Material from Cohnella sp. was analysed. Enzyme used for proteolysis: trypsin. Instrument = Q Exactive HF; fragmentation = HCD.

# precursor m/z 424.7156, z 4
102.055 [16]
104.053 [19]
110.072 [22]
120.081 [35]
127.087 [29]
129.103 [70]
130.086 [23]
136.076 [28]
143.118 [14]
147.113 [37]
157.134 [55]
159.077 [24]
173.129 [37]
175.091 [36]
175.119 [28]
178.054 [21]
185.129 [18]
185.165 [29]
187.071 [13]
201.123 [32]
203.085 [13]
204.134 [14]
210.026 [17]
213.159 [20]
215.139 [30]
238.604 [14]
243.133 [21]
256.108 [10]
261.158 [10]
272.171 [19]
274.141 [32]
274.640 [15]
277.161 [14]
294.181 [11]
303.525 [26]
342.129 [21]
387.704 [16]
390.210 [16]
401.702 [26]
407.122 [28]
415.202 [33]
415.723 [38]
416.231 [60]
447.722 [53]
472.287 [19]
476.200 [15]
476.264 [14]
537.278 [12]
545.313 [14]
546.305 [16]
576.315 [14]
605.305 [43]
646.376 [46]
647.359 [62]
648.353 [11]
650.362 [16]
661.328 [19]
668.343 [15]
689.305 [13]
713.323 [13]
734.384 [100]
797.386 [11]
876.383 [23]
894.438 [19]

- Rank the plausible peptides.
  SHHNVGGLPEDMKFK
Conf.: 0.99

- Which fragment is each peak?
  - 102.055: immonium E
- 104.053: immonium M
- 110.072: immonium H
- 120.081: immonium F
- 129.103: y(1)-H2O
- 130.086: y(1)-NH3
- 147.113: y(1)
- 238.604: b(4)^2+
- 277.161: y(4)^2+
- 294.181: y(2)
- 401.702: b(8)^2+
- 447.722: y(7)^2+
- 476.200: b(4)
- 668.343: y(5)
- 689.305: b(7)
- 797.386: y(6)
- 894.438: y(7)

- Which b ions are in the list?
  b4, b7 and b8.

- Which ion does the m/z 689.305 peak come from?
  The annotation at m/z 689.305 is b(7), which stands for the first 7 residues (SHHNVGG), charge 1+.